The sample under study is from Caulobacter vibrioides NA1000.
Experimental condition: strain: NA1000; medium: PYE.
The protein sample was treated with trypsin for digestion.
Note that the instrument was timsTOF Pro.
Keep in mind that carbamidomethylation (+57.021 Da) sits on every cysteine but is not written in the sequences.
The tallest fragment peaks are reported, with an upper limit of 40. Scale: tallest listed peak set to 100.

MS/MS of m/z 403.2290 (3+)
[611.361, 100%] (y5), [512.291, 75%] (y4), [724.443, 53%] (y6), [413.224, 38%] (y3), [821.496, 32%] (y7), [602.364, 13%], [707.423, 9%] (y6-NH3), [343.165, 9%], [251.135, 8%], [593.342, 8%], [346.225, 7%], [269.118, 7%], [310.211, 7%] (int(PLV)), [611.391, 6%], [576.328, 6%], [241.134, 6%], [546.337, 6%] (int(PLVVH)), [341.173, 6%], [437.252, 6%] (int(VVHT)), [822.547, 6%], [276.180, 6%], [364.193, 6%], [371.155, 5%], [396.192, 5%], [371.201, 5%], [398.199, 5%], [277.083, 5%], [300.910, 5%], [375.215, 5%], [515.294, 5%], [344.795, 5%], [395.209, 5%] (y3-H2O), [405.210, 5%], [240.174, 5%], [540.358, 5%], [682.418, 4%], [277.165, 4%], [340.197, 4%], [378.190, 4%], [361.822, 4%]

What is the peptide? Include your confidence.
ESGLPLVVHTR (0.99)